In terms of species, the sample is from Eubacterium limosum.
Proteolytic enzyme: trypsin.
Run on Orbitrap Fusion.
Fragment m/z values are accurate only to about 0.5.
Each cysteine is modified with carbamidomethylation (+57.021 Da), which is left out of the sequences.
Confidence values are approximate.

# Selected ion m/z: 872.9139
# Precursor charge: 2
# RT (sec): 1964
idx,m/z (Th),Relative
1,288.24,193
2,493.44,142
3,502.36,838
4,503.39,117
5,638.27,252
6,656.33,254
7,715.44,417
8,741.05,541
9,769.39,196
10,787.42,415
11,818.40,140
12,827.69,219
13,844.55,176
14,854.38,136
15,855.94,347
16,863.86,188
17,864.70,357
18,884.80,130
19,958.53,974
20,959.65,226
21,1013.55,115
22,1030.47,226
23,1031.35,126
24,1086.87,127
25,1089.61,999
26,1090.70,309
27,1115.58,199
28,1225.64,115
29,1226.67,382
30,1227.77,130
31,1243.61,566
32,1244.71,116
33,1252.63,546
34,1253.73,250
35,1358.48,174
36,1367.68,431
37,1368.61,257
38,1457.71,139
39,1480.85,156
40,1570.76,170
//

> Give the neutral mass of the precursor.
It comes to 1743.813 Da, via (m/z − 1.00728) × 2.

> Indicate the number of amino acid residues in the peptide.
Residue count: 14.

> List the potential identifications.
TYLDYMNENVDVLR
ID confidence: confident, 99%

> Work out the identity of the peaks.
288.24 = y(2) | 493.44 = b(4) | 502.36 = y(4) | 503.39 = y(4) isotope | 638.27 = b(5)-H2O | 656.33 = b(5) | 715.44 = y(6) | 741.05 = y(12)++ | 769.39 = b(6)-H2O | 787.42 = b(6) | 844.55 = y(7) | 863.86 = prec-H2O++ | 958.53 = y(8) | 959.65 = y(8) isotope | 1030.47 = b(8) | 1031.35 = b(8) isotope | 1089.61 = y(9) | 1090.70 = y(9) isotope | 1225.64 = b(10)-H2O | 1243.61 = b(10) | 1244.71 = b(10) isotope | 1252.63 = y(10) | 1253.73 = y(10) isotope | 1358.48 = b(11) | 1367.68 = y(11) | 1368.61 = y(11) isotope | 1457.71 = b(12) | 1480.85 = y(12) | 1570.76 = b(13)

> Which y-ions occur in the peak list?
y2, y4, y6, y7, y8, y9, y10, y11 and y12.

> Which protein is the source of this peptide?
Metal ABC transporter substrate-binding protein (PTZ04_14955, A0ABT5URH1), residues 311 to 324 (other genes whose proteins hold it: 2).

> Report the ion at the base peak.
The m/z 1089.61 peak is y(9), meaning the last 9 residues (MNENVDVLR), charge 1+.